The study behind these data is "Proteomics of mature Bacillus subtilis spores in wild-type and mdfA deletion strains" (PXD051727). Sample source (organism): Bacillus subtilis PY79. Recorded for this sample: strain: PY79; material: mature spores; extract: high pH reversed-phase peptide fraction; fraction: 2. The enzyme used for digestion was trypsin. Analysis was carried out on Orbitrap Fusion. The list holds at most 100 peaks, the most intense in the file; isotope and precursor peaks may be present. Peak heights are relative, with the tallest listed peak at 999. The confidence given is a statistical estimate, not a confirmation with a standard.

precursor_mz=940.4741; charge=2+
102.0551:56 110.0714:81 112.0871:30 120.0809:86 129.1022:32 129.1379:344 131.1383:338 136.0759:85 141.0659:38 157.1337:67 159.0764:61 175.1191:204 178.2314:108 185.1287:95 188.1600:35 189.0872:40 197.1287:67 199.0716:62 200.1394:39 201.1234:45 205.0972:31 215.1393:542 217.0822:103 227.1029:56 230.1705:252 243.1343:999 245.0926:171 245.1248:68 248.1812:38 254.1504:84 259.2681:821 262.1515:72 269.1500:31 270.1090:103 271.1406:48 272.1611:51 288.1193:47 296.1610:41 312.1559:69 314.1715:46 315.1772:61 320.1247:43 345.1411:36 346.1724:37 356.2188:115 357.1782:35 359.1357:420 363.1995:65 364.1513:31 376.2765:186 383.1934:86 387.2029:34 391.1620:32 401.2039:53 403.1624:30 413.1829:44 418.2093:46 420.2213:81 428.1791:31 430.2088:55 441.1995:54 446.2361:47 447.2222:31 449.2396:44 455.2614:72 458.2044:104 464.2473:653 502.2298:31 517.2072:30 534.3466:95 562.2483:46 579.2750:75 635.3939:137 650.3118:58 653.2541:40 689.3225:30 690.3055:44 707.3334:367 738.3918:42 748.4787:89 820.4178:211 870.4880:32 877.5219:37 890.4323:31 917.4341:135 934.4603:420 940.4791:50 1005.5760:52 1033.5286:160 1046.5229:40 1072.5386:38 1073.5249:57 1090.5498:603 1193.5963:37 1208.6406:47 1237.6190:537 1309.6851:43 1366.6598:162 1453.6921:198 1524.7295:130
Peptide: LEIASEFGVNLGADTTSR
Certainty: 99%
Modified residues: none; Theoretical neutral mass: 1878.9323 Da; Precursor mass error: +0.7 ppm; Explained intensity: 66%; Precursor neutral mass: 1878.934 Da; Stretches of unproven order: L1-E2
Matched peaks: 243.13 -> b(2) | 464.25 -> y(4) | 1090.55 -> y(11) | 215.14 -> a(2) | 1237.62 -> y(12) | 934.46 -> y(9) | 707.33 -> y(7) | 129.14 -> reporter ion | 131.14 -> reporter ion | 820.42 -> y(8) | 175.12 -> y(1) | 1453.69 -> y(14) | 1366.66 -> y(13) | 1033.53 -> y(10) | 917.43 -> y(9)-17 | 1524.73 -> y(15) | 356.22 -> b(3) | 270.11 -> int(ASE-18) | 217.08 -> int(SE) | 185.13 -> int(IA) | 120.08 -> immonium F | 254.15 -> int(IAS-18) | 579.28 -> y(5) | 262.15 -> y(2) | 245.12 -> y(2)-17 | 157.13 -> int(IA-28) | 363.20 -> y(3) | 199.07 -> int(SE-18) | 159.08 -> int(AS) | 650.31 -> y(6) | 1073.52 -> y(11)-17 | 102.06 -> immonium E | 401.20 -> int(EIAS) | 272.16 -> int(IAS) | 940.48 -> precursor(2+) | 271.14 -> int(GVN) | 288.12 -> int(ASE) | 446.24 -> y(4)-18 | 314.17 -> int(EIA) | 562.25 -> y(5)-17 | 418.21 -> int(FGVN) | 690.31 -> y(7)-17 | 296.16 -> int(EIA-18) | 189.09 -> int(TS) | 141.07 -> int(AS-18) | 1072.54 -> y(11)-18 | 346.17 -> y(3)-17 | 345.14 -> int(GADT) | 357.18 -> int(LGAD) | 364.15 -> int(SEF) | 205.10 -> int(FG) | 447.22 -> y(4)-17 | 112.09 -> immonium R-17 | 689.32 -> y(7)-18